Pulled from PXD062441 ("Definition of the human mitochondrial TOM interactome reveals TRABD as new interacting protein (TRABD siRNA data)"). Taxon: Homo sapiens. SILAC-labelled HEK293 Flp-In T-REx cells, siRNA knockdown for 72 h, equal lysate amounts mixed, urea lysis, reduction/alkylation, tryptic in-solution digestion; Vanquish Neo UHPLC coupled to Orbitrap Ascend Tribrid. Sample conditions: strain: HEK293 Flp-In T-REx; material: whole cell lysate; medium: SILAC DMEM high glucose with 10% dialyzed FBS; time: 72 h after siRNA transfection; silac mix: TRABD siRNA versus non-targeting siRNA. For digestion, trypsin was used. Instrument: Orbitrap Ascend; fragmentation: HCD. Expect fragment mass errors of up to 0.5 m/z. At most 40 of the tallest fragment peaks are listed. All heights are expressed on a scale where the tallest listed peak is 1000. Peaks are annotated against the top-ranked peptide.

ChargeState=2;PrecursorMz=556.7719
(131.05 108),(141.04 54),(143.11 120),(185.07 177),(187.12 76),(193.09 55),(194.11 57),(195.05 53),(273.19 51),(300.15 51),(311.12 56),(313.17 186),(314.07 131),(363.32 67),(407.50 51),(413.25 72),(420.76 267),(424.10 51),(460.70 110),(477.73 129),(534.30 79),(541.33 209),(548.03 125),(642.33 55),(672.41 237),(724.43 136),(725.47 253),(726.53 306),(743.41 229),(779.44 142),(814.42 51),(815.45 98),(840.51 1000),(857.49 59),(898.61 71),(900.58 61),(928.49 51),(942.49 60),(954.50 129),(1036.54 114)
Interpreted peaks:
m/z 131.05: a2
m/z 141.04: b2-H2O
m/z 185.07: y1
m/z 273.19: b3
m/z 300.15: y2
m/z 363.32: y6-H2O(2+)
m/z 413.25: y3
m/z 420.76: y7(2+)
m/z 424.10: b5-NH3
m/z 477.73: y8(2+)
m/z 541.33: y4
m/z 548.03: p-H2O(2+)
m/z 672.41: y5
m/z 725.47: y6-H2O
m/z 743.41: y6
m/z 840.51: y7
m/z 928.49: b9
m/z 954.50: y8
Sequences that fit:
1. SANPAMQLDR(+10) (prob. 99%)
Formula: C38[13C]6H75N11[15N]4O16S; Monoisotopic mass: 1111.5320 Da; Bond coverage: 8 of 9; From protein: Peflin (PEF1, Q9UBV8); Protein's organism: Homo sapiens; Observed mass: 1111.529 Da; Order not fixed by the main ion series: S1-A2